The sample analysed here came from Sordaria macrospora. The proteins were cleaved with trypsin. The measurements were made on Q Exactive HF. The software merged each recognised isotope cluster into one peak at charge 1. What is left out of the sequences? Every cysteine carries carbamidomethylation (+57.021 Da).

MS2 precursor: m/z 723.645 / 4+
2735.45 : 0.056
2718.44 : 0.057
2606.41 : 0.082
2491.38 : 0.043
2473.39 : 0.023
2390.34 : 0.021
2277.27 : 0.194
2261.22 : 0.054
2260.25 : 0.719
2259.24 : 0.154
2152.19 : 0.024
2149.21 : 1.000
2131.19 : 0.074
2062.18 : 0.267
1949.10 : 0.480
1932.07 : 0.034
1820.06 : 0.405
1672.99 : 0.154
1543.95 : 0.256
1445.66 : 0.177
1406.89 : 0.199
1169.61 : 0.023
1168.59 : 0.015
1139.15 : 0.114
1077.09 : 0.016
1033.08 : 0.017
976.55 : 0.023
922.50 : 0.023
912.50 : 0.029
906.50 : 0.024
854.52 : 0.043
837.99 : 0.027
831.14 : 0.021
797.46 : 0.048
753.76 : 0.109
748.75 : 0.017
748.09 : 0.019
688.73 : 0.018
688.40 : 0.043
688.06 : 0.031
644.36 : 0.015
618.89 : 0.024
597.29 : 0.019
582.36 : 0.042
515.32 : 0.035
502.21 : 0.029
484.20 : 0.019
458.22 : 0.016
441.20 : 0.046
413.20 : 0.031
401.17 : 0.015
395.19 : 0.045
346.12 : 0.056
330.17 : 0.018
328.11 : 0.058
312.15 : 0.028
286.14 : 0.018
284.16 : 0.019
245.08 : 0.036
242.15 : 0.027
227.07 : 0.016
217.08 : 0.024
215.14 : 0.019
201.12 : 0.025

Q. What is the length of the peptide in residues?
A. 26 residues.

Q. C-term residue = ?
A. Residue: arginine (R).

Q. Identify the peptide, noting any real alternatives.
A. GVEDTIQSLEFEHGIILRPGLILGER (0.99)

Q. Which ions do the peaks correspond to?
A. internal SL = 201.12, internal TI = 215.14, internal DT = 217.08, internal ED-H2O = 227.07, internal IQ = 242.15, internal ED = 245.08, b3 = 286.14, internal DTI-H2O = 312.15, internal EDT-H2O = 328.11, internal DTI = 330.17, internal EDT = 346.12, b4 = 401.17, internal DTIQ = 458.22, b5-H2O = 484.20, b5 = 502.21, y14+++ = 515.32, b6-H2O = 597.29, y11++ = 618.89, y18+++ = 688.06, y21+++ = 797.46, y22+++ = 831.14, y8 = 854.52, b25+++ = 906.50, y24+++ = 912.50, y20++ = 1139.15, y13 = 1406.89, y14 = 1543.95, y15 = 1672.99, y16 = 1820.06, y17-NH3 = 1932.07, y17 = 1949.10, y18 = 2062.18, y19-H2O = 2131.19, y19 = 2149.21, y20-H2O = 2259.24, y20-NH3 = 2260.25, y20 = 2277.27, y21 = 2390.34, y22-H2O = 2473.39, y22 = 2491.38, y23 = 2606.41, y24-NH3 = 2718.44, y24 = 2735.45